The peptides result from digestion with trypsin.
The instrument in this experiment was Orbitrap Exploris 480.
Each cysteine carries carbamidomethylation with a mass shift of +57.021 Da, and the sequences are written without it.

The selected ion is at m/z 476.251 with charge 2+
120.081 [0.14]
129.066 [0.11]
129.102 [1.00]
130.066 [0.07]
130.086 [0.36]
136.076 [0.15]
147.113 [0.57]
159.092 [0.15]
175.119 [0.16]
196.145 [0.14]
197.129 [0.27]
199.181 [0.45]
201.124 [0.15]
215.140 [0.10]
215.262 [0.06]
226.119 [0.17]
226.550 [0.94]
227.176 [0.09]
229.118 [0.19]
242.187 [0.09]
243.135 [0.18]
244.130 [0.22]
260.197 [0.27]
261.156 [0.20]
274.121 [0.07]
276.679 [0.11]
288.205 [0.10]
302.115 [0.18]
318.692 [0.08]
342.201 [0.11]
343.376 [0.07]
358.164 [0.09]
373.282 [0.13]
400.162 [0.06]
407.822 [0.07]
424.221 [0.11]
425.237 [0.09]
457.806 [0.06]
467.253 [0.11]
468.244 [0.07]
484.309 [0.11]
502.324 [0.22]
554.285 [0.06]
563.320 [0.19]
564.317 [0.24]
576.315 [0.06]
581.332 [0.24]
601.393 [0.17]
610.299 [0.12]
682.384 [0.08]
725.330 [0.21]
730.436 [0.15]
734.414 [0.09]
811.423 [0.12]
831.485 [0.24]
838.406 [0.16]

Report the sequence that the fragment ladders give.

The precursor at m/z 476.251, charge 2+, has a neutral mass of 950.487 Da.

y fragments, read from the C-terminus, starting with one water and one proton (19.018):
y1 147.113: +128.095 = K
y2 261.156: +114.043 = N
y3 424.221: +163.065 = Y
y4 610.299: +186.078 = W
y5 725.330: +115.031 = D
y6 838.406: +113.076 = L/I
Beyond the last y ion, up to the whole peptide (MH+): 113.09 = L/I

For the b series, read from the N-terminus and start from a proton (1.007):
b2 227.176: +226.169 = maybe L/I + L/I
b3 342.201: +115.025 = D

Spectrum assigned to ILDWYNK (calc. 950.486 Da). The ladders do not distinguish L from I.

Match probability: 0.99
Interpreted peaks:
- y1-H2O, 129.10
- y1, 147.11
- a2, 199.18
- y1-NH3, 130.09
- y2-NH3, 244.13
- y5, 725.33
- y2, 261.16
- y6, 838.41
- immonium W, 159.09
- immonium Y, 136.08
- y4, 610.30
- y3, 424.22
- b3, 342.20
- b2, 227.18
Probable co-eluting peptide: QLDKLTEVEIIK, charge 3, m/z 476.95; its peaks: y2 260.20, y3 373.28, y4 502.32, y5 601.39, y6 730.44, y7 831.49